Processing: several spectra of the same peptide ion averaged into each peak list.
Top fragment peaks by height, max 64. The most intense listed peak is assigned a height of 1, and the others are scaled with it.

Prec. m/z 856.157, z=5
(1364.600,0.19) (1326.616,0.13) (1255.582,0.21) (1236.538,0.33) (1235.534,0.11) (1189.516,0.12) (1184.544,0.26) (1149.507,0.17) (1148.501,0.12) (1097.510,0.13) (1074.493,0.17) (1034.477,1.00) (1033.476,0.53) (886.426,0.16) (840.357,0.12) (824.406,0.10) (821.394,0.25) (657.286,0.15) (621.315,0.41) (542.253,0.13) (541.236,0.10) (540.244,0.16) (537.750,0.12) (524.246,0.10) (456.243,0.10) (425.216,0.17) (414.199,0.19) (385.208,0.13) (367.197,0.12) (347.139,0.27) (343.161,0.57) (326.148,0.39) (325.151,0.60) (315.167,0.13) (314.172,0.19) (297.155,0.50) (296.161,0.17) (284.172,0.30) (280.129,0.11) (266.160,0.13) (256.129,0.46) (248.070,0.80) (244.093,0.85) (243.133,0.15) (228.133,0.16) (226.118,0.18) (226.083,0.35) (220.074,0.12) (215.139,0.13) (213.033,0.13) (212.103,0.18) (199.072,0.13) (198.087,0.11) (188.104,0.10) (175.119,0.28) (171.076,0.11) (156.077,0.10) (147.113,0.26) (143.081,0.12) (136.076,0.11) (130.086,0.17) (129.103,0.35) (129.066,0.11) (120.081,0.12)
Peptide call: ENVAPN[+0.9840]NVDN[+0.9840]N[+0.9840]GVNTGSGGTMLHSDGSSMNNDGMTKDEEHK
Probability correct: 0.05
Other contenders: ENVAPN[+0.9840]NVDNN[+0.9840]GVN[+0.9840]TGSGGTMLHSDGSSMNNDGMTKDEEHK (0.05); ENVAPN[+0.9840]NVDNN[+0.9840]GVNTGSGGTMLHSDGSSMNN[+0.9840]DGMTKDEEHK (0.05); ENVAPN[+0.9840]N[+0.9840]VDNN[+0.9840]GVNTGSGGTMLHSDGSSMNNDGMTKDEEHK (0.05)
The fragments leave the site open.
Peak identities, taking the likeliest candidate: b2 (244.093), b3-H2O (325.151), b3 (343.161), y1-H2O (129.103), b2-H2O (226.083), y2 (284.172), int(GGTM) (347.139), y1 (147.113), b4 (414.199), y9 (1074.493), y1-NH3 (130.086), y7 (886.426), y5 (657.286), y2-H2O (266.160), y4 (542.253), a3 (315.167), y9^2+ (537.750), y10 (1189.516), b23^2+ (1148.501), y4-H2O (524.246)

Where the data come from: Biological source: Escherichia coli. Ion dissociation was performed by HCD.